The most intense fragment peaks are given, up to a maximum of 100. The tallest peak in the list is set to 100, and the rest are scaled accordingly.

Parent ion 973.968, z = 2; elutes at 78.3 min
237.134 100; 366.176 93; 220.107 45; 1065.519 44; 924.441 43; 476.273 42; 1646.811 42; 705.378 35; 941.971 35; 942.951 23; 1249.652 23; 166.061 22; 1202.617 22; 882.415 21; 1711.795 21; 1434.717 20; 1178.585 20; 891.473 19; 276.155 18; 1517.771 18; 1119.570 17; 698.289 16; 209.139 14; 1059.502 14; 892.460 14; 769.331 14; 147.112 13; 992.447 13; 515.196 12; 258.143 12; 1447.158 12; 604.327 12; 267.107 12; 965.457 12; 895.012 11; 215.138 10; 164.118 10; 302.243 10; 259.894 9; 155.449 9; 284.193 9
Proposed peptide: VHEM[+15.9949]GQALC[+71.0371]SVTQSLEK, strong
Formula: C80H135N23O29S2; Intensity explained: 67%; Bond coverage: 13 of 16; Protein match: Ankyrin repeat and SAM domain-containing protein 3 (Anks3, Q9CZK6); Residues: 627-643; Taxon: Mus musculus
Interpreted peaks: 147.112: y1 +K, 276.155: y2 +E, 476.273: y4 +SL, 604.327: y5 +Q, 705.378: y6 +T, 891.473: y8 +SV, 1065.519: y9 +C[+71.0371], 1249.652: y11 +AL, 1434.717: y13 +GQ, 924.441: y16 2+ +HEM[+15.9949], 237.134: b2 +VH, 366.176: b3 +E, 698.289: b6 +M[+15.9949]GQ, 769.331: b7 +A, 882.415: b8 +L, 258.143: y2-H2O, 1646.811: y15-CH4SO, 209.139: a2, 941.971: parent-CH4SO 2+, 965.457: parent-NH3 2+, 267.107: internal HE

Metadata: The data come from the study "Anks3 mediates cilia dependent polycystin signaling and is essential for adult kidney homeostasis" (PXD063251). The analysed material came from Mus musculus. The sample: strain: Pkd1 flox/flox; Pax8rtTA; TetOCre; material: primary kidney cell culture; extract: anti-Anks3 immunoprecipitate, 75 kDa gel band. Digestion protease: trypsin. Acquired on Q Exactive Plus.